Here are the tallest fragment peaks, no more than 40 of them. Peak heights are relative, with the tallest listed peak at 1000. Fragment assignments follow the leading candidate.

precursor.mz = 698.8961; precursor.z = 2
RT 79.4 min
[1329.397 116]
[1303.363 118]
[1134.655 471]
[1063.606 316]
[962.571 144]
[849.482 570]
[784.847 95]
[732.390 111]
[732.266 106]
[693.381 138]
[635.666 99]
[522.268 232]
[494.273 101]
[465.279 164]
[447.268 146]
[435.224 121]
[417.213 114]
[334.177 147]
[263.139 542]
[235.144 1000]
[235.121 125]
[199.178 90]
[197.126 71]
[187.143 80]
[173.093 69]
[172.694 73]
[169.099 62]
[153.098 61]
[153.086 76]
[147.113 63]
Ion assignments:
465.279  y4
693.381  y6 +EV
849.482  y8 +GV
962.571  y9 +L
1063.606  y10 +T
1134.655  y11 +A
263.139  b2 +YV
334.177  b3 +A
435.224  b4 +T
447.268  y4-18
417.213  b4-18
235.144  a2
173.093  int(AT)
235.121  int(HP)
Interpretation: YVATLGVEVHPLV, very high
Elemental formula: C66H105N15O18; Calculated monoisotopic mass: 1395.7762 Da; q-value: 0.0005; Taxon: Homo sapiens; Observed mass: 1395.778 Da; Peptide ends: one end was not made by the enzyme

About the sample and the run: The sample is from Homo sapiens. The study asks whether N-terminal proteoforms (truncated or extended protein variants from the same gene) have interaction partners different from their canonical proteins. FLAG-tagged canonical (full-length) or N-terminal proteoform baits, or an eDHFR-FLAG control, were expressed in HEK293T cells and pulled down with anti-FLAG (AP-MS). This validated Virotrap interactome differences for three bait pairs (MAVS, PAIP1, EIF4A1). Recorded for this sample: strain: HEK293T; material: cells (anti-FLAG pull-down from lysate); treatment: bait PAIP1-FLAG canonical (full-length). Enzyme: trypsin. Spectra were recorded on Q Exactive HF using HCD fragmentation.